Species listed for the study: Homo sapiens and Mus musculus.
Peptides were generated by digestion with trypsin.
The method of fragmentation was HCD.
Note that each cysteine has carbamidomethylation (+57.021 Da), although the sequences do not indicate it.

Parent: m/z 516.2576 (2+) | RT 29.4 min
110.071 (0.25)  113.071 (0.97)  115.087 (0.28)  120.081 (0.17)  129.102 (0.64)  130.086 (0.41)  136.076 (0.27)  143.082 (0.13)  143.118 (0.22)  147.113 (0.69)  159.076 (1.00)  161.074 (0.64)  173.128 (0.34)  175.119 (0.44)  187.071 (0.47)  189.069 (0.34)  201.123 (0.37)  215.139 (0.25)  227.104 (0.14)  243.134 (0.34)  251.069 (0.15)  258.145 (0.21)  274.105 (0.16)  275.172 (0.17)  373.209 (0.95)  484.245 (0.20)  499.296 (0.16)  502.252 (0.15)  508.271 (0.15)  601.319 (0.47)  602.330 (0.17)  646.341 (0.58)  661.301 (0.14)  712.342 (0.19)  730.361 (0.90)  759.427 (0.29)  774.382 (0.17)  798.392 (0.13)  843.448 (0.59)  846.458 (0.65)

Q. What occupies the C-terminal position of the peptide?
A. It is lysine (K).

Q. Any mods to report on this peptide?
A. None to report.

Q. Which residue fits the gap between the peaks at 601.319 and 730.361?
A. The residue matching the gap of 129.042 is glutamate (E), residue mass 129.043.

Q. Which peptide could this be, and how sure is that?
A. GMIEVEPEK
ID confidence: 0.99

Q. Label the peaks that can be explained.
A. y1-H2O at 129.10 | y1-NH3 at 130.09 | y1 at 147.11 | a2 at 161.07 | b2 at 189.07 | y2-H2O at 258.15 | y3 at 373.21 | y4-H2O at 484.25 | y4 at 502.25 | y5 at 601.32 | y6 at 730.36 | y7 at 843.45

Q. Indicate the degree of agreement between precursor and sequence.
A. From the calculated m/z, 516.2575, an error of +0.1 ppm follows.

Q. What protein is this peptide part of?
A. Serine/threonine-protein kinase BRSK1 (BRSK1, Q8TDC3, Homo sapiens), residues 264 to 272; the same sequence is also encoded elsewhere (other genes: 1).